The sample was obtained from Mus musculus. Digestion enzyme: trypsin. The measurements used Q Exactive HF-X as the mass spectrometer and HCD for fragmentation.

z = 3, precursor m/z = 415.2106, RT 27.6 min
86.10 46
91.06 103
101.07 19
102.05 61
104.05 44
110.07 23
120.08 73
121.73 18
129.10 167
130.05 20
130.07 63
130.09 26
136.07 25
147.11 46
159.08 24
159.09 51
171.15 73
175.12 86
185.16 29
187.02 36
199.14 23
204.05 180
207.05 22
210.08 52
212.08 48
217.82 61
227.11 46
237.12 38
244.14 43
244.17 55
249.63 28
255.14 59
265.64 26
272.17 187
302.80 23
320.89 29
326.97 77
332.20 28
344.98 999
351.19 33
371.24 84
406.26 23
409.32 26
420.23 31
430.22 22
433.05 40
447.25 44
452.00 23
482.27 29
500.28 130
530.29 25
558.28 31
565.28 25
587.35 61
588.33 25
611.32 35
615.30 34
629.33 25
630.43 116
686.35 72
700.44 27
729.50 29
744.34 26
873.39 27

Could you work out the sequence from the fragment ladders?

The precursor ion (m/z 415.2106, charge 3+) has a neutral mass of 1242.610 Da.

y fragments, read from the C-terminus, starting with one water and one proton (19.018):
y1 175.12: +156.10 = R
y2 272.17: +97.05 = P
y3 371.24: +99.07 = V
y4 500.28: +129.04 = E
y5 629.33: +129.05 = E
y6 686.35: +57.02 = G
From: last y ion; to: whole peptide (MH+); difference: 557.27 = a gap that this step does not resolve

Series: b; read from: N-terminus; start: a proton (1.007):
b2 244.14: +243.13 = a mass that would fit D + K, or R + S
b3 430.22: +186.08 = W
b4 558.28: +128.06 = Q
b5 615.30: +57.02 = G
b6 744.34: +129.04 = E
b7 873.39: +129.05 = E
The gap from the last b ion to the whole peptide (MH+, less water) is 352.22, which corresponds to a gap that this step does not resolve

These singly charged ions give only part of the sequence: [gap 243.13]WQGEEVPR.

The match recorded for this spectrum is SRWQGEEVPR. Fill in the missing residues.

Gap 243.13 -> SR (243.133)
The whole peptide comes to 1242.611 Da, against 1242.610 measured.

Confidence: 0.99
Annotation: y2 = 272.17, y4 = 500.28, y1 = 175.12, y3 = 371.24, y6 = 686.35, imm E = 102.05, y2-NH3 = 255.14, imm W = 159.09, b2-NH3 = 227.11, b2 = 244.14, y5-H2O = 611.32, b5 = 615.30, b4 = 558.28, y4-H2O = 482.27, b7 = 873.39, b6 = 744.34, y5 = 629.33, a4 = 530.29, b3 = 430.22, imm Q = 101.07